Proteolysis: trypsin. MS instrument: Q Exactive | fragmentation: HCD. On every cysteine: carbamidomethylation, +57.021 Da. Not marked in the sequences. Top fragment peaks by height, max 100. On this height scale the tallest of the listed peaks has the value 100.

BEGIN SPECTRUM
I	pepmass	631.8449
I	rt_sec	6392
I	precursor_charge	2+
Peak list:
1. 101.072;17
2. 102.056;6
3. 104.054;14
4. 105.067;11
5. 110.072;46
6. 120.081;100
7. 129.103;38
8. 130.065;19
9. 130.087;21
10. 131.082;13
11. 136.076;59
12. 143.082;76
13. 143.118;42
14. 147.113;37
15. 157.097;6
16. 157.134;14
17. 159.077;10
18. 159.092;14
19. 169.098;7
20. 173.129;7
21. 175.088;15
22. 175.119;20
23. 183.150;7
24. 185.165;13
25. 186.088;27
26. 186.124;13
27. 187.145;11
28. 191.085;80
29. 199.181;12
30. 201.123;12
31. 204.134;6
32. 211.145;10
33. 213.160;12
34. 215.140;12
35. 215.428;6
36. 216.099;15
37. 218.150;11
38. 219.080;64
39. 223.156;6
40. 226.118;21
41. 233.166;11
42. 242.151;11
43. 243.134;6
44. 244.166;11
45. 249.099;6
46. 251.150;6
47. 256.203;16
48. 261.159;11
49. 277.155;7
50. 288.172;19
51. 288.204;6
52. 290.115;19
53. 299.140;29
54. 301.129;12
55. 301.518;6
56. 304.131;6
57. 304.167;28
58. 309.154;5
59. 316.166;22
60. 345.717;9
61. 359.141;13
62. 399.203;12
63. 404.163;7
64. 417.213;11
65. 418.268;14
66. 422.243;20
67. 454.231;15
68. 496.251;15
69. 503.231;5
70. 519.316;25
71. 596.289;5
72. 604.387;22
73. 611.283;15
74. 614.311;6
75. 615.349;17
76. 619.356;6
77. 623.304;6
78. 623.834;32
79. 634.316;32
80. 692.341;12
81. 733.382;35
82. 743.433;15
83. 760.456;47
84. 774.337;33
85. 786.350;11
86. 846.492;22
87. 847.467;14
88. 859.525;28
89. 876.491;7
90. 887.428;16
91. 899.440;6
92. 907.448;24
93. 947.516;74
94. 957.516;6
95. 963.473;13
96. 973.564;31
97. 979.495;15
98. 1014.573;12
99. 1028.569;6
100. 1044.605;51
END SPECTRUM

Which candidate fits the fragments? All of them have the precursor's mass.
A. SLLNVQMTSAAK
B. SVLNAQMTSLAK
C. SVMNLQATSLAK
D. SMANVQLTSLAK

The peptide is SMANVQLTSLAK (D). Matched b and y ions: 3 for A, 4 for B, 4 for C and 12 for D.

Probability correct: 0.99
Ions assigned: 101.07 -> immonium Q, 104.05 -> immonium M, 129.10 -> y1-H2O, 130.09 -> y1-NH3, 147.11 -> y1, 191.09 -> a2, 201.12 -> y2-NH3, 218.15 -> y2, 219.08 -> b2, 290.12 -> b3, 404.16 -> b4, 418.27 -> y4, 503.23 -> b5, 519.32 -> y5, 743.43 -> y7-NH3, 760.46 -> y7, 859.53 -> y8, 973.56 -> y9, 1044.61 -> y10